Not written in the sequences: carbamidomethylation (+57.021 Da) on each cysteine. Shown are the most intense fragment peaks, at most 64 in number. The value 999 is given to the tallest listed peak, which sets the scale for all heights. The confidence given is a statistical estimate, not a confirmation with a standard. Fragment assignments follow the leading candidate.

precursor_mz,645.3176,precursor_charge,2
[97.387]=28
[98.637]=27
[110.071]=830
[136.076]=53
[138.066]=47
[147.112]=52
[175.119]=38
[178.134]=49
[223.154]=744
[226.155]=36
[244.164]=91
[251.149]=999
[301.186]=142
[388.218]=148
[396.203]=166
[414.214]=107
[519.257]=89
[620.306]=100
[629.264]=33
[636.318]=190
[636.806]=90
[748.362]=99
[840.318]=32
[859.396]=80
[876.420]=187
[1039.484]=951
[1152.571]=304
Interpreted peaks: 110.071 (immonium H); 136.076 (immonium Y); 147.112 (y1); 223.154 (a2); 226.155 (y2-H2O); 244.164 (y2); 251.149 (b2); 301.186 (y3); 388.218 (y4); 396.203 (b3-H2O); 414.214 (b3); 519.257 (y5); 620.306 (y6); 636.318 (parent-H2O++); 636.806 (parent-NH3++); 748.362 (y7); 859.396 (y8-NH3); 876.420 (y8); 1039.484 (y9); 1152.571 (y10)
Sequences that fit: {"HLYQQTMSGPK": "99%"}
Chemical formula: C56H88N16O17S | Error: -2.1 ppm | Matched intensity: 96% | Bond coverage: 10 of 10 | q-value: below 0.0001 | Source protein: Nuclear speckle splicing regulatory protein 1 N-terminal domain-containing protein (NEZAVI_LOCUS1485, A0A9P0GXZ1) | Position in protein: 166-176 | Measured neutral mass: 1288.621 Da

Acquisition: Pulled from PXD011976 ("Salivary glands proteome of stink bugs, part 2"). The sample under study is from Nezara viridula. Experimental condition: material: salivary glands; sex and stage: mature female; extract: soluble protein extract, trypsin digest. Proteins were subjected to digestion with trypsin. The spectra were recorded on Q Exactive Plus.